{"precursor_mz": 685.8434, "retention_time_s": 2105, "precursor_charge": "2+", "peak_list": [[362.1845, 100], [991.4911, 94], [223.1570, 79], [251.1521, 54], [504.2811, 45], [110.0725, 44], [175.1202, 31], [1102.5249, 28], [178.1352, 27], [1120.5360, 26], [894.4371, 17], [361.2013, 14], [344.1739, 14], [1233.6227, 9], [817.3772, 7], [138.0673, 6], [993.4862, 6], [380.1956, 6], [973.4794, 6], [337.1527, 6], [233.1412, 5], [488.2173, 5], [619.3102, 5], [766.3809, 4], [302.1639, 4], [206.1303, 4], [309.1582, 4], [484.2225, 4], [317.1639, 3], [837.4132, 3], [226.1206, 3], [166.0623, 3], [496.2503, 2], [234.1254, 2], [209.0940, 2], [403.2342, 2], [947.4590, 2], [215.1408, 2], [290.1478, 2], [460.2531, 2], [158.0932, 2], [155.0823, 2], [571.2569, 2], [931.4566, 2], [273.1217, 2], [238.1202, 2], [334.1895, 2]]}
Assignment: HIQ(+0.98)PGAFDTLDR
Probability: 99%
Could also be: none
PTMs: deamidation on Q3
Molecular formula: C60H91N17O20
Calculated mass: 1369.6626 Da
Mass error: +7.0 ppm
Matched intensity: 83%
Bonds covered: 11 of 11
Species: Homo sapiens
Measured neutral mass: 1369.672 Da
Assigned peaks: 175.12: y1 | 290.15: y2 | 403.23: y3 | 504.28: y4 | 619.31: y5 | 766.38: y6 | 837.41: y7 | 894.44: y8 | 991.49: y9 | 496.25: y9^2 | 1120.54: y10 | 1233.62: y11 | 251.15: b2 | 380.20: b3 | 158.09: y1-NH3 | 273.12: y2-NH3 | 973.48: y9-H2O | 1102.52: y10-H2O | 233.14: b2-H2O | 362.18: b3-H2O | 223.16: a2 | 155.08: int. PG | 215.14: int. TL | 226.12: int. PGA | 488.22: int. PGAFD | 110.07: immonium H

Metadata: The sample under study is from Homo sapiens. The digest was prepared with trypsin. Acquired with HCD fragmentation.